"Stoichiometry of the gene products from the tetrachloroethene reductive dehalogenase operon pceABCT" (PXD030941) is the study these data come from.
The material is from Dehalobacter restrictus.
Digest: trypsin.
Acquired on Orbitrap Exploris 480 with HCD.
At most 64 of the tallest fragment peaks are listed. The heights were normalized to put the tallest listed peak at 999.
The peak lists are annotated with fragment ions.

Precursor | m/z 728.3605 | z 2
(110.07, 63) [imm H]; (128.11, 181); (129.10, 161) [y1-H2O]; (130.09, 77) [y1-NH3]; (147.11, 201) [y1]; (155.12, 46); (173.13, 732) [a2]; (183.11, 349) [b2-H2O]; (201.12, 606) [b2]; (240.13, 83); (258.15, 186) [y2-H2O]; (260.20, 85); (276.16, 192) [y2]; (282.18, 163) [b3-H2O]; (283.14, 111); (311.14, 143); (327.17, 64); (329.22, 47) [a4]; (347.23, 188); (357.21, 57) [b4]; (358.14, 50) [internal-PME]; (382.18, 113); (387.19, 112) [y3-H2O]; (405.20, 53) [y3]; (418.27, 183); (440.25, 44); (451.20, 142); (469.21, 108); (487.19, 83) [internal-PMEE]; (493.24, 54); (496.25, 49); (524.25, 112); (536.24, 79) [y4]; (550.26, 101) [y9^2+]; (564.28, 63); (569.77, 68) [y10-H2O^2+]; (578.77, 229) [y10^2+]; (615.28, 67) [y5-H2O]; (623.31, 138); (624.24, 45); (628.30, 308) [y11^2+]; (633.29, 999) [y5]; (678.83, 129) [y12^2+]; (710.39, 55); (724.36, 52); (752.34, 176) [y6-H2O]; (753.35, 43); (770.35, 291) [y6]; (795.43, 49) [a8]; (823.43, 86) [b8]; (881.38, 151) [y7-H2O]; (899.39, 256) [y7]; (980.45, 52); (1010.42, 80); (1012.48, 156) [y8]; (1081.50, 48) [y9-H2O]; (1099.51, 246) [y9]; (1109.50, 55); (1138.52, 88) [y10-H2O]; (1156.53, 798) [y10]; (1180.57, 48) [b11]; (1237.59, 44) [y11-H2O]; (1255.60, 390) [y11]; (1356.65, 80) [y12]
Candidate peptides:
- VTVGSIEHPMEEK (very strong)
PTMs: none
Theoretical neutral mass: 1454.7075 Da
Precursor error: -0.7 ppm
Explained intensity: 78%
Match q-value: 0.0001
From protein: Desulfoferrodoxin (GQ588_04810, A0A857DIH4)
Precursor neutral mass: 1454.706 Da
Residues whose order the peaks leave open: none